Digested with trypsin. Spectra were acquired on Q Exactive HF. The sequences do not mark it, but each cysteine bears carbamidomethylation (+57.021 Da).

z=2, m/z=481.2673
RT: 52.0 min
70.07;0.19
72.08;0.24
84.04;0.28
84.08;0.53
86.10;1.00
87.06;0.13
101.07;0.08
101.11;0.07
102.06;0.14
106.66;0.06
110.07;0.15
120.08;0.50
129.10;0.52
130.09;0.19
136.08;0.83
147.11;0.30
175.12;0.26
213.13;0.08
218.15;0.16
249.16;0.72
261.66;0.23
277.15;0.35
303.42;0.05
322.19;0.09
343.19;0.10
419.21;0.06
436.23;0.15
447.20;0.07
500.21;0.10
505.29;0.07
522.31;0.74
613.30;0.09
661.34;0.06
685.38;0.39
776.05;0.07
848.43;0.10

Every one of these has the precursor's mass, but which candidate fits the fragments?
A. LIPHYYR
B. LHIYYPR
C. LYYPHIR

Selected: C, LYYPHIR. Number of matched b and y ions: 2 for A, 2 for B and 6 for C.

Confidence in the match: 0.98
Ions assigned: 175.12 is y1; 522.31 is y4; 261.66 is y4 2+; 685.38 is y5; 343.19 is y5 2+; 277.15 is b2; 505.29 is y4-NH3; 249.16 is a2; 70.07 is P immonium; 86.10 is L/I immonium; 110.07 is H immonium; 136.08 is Y immonium